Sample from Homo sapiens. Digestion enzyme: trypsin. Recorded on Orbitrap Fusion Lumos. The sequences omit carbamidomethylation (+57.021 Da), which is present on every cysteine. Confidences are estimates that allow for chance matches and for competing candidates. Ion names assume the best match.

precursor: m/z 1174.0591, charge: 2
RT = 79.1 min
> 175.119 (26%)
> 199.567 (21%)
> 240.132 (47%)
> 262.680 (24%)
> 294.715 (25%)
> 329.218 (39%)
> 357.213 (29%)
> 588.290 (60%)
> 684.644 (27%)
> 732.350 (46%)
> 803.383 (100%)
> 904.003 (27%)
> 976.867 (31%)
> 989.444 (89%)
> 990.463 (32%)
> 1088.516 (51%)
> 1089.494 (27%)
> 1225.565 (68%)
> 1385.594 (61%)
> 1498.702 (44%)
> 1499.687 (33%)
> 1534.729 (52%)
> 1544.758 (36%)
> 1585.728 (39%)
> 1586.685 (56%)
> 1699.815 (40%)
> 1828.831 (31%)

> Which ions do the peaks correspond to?
175.119 → y1 +R
588.290 → y5
732.350 → y7 +GS
803.383 → y8 +A
989.444 → y10 +AD
1088.516 → y11 +V
1225.565 → y12 +H
1385.594 → y13 +C
1498.702 → y14 +L
1585.728 → y15 +S
357.213 → b4
1544.758 → b14
240.132 → b3-H2O
329.218 → a4

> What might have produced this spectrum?
VTGVYELSLCHVADAGSPGMQR (very high, 99%)

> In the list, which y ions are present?
y1, y5, y7, y8, y10, y11, y12, y13, y14 and y15.

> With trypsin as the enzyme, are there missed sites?
Zero.

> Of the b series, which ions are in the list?
b4 and b14.